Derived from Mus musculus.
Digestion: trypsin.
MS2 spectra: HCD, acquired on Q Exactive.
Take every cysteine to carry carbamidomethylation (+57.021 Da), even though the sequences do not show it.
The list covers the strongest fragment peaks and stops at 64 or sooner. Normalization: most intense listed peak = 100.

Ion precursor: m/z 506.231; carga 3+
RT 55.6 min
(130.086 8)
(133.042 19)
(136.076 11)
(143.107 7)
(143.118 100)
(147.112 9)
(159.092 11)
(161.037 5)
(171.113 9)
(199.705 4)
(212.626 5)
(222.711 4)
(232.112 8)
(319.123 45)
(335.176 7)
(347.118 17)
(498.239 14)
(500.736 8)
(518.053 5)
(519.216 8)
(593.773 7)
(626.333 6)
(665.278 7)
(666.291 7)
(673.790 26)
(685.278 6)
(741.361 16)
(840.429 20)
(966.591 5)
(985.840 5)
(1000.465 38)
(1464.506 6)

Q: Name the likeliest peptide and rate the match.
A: GICWCVDKYGMK, firm

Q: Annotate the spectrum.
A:
mz,ion
143.12,a2
319.12,internal-CW-28
1000.47,y8
673.79,y10^2
840.43,y7
133.04,imm(C(cam))
347.12,internal-CW
741.36,y6
498.24,y4
136.08,imm(Y)
159.09,imm(W)
147.11,y1
171.11,b2
500.74,y8^2
130.09,y1-17
665.28,y10-17^2
335.18,y3
593.77,y9^2
626.33,y5

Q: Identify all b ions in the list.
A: b2.

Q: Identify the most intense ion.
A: m/z 143.118 is due to a2, that is, the first 2 residues (GI), charge 1+, minus CO.

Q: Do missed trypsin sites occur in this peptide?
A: Yes, 1: after K8.